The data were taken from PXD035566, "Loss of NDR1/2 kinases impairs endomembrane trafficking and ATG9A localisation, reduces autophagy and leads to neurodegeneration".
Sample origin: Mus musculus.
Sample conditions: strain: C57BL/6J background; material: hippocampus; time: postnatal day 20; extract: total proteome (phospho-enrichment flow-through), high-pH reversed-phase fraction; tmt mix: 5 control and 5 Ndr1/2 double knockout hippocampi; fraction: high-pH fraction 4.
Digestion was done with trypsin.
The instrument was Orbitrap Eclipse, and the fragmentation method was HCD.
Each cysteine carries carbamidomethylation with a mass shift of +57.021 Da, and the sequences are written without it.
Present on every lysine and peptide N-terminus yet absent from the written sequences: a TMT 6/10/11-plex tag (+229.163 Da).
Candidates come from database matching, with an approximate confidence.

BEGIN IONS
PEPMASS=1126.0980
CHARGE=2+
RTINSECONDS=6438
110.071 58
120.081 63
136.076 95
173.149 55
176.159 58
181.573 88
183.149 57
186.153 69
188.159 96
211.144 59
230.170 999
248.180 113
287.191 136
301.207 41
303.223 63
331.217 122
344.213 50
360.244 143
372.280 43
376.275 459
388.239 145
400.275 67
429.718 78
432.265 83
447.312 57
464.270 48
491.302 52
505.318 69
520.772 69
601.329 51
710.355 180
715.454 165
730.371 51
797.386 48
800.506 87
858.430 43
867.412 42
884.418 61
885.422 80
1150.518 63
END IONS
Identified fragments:
376.275  y1
491.302  y2
800.506  y5
287.191  b1
388.239  b2
1150.518  b10
360.244  a2
120.081  immonium F
230.170  cleaved tag
Rank 1: GTPSSGGFDDSTLPLVDK [very likely, 90%]
Chemical formula: C93[13C]8H161N21[15N]2O34; Calculated monoisotopic mass: 2250.1785 Da; Cleavages seen: 6 of 17; Residues the ladder does not order: P3-D10, S11-L13, P14-V16
Another precursor seems to contribute: TTYDSSLSSYTVPLEK, charge 2, m/z 1125.10; its peaks: b2 432.265, y2 505.318, b4 710.355, y4 715.454, b5 797.386, b6 884.418